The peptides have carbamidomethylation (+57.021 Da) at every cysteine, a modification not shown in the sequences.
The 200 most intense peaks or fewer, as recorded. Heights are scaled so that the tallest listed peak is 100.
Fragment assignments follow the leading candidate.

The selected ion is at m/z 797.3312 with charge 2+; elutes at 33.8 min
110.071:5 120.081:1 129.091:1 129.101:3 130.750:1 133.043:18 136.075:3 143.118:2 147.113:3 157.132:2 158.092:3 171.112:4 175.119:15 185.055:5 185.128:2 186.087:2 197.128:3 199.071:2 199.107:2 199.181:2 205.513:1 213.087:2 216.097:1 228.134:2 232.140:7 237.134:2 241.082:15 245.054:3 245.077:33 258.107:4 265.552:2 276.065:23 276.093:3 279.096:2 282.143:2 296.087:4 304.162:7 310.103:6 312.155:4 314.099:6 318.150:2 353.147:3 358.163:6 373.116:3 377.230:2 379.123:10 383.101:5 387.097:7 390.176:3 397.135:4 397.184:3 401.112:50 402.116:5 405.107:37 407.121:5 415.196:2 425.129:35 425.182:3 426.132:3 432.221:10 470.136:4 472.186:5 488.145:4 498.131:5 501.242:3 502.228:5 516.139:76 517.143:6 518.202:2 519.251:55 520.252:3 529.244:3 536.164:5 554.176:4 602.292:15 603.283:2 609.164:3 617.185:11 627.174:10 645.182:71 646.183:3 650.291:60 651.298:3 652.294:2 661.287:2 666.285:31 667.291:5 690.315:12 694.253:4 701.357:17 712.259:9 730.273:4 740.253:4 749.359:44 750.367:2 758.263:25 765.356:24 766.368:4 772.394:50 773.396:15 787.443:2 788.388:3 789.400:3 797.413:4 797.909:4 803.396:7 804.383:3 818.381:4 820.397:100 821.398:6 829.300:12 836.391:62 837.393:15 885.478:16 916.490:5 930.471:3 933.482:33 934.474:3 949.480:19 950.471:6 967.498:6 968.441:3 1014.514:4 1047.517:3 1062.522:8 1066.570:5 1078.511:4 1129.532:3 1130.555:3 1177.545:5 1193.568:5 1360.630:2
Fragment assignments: 133.043 [imm(C(cam))]; 143.118 [internal AV-CO]; 157.132 [internal IA-CO]; 158.092 [y1-NH3]; 171.112 [internal AV]; 175.119 [y1]; 185.128 [internal IA]; 213.087 [a2]; 216.097 [internal SQ]; 241.082 [b2]; 245.077 [internal DE]; 258.107 [internal QE]; 276.065 [internal CD]; 304.162 [y2]; 318.150 [internal AVM(+15.99)]; 358.163 [internal DEI]; 373.116 [a3]; 383.101 [b3-H2O]; 387.097 [internal ECD-H2O]; 401.112 [b3]; 402.116 [b3 M+1]; 405.107 [internal ECD]; 415.196 [y3-NH3]; 432.221 [y3]; 488.145 [a4]; 498.131 [b4-H2O]; 501.242 [y4-H2O]; 502.228 [y4-NH3]; 516.139 [b4]; 517.143 [b4 M+1]; 519.251 [y4]; 520.252 [y4 M+1]; 602.292 [y5-CH4SO]; 617.185 [a5]; 627.174 [b5-H2O]; 645.182 [b5]; 646.183 [b5 M+1]; 666.285 [y5]; 667.291 [y5 M+1]; 701.357 [y6-CH4SO]; 730.273 [a6]; 740.253 [b6-H2O]; 758.263 [b6]; 765.356 [y6]; 772.394 [y7-CH4SO]; 773.396 [y7-CH4SO M+1]; 818.381 [y7-H2O]; 829.300 [b7]; 836.391 [y7]; 837.393 [y7 M+1]; 885.478 [y8-CH4SO]; 949.480 [y8]; 1014.514 [y9-CH4SO]; 1078.511 [y9]
Interpretation: (-17.03)-QECDEIAVM(+15.99)SQER
Confidence in the match: very high, 99%
Chemical formula: C62H100N18O27S2
Calculated monoisotopic mass: 1592.6447 Da
Precursor mass error: +2.0 ppm
Explained intensity: 61%
Bonds covered: 11 of 12
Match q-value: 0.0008
Organism: Pseudoramibacter alactolyticus
Measured neutral mass: 1592.648 Da

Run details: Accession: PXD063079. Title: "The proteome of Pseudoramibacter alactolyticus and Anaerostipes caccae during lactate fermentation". Organisms in this study: Anaerostipes caccae and Pseudoramibacter alactolyticus. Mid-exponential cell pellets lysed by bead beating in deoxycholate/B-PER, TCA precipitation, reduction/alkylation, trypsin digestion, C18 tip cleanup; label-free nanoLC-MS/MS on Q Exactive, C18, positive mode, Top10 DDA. enzyme=trypsin. Acquisition: HCD on Q Exactive.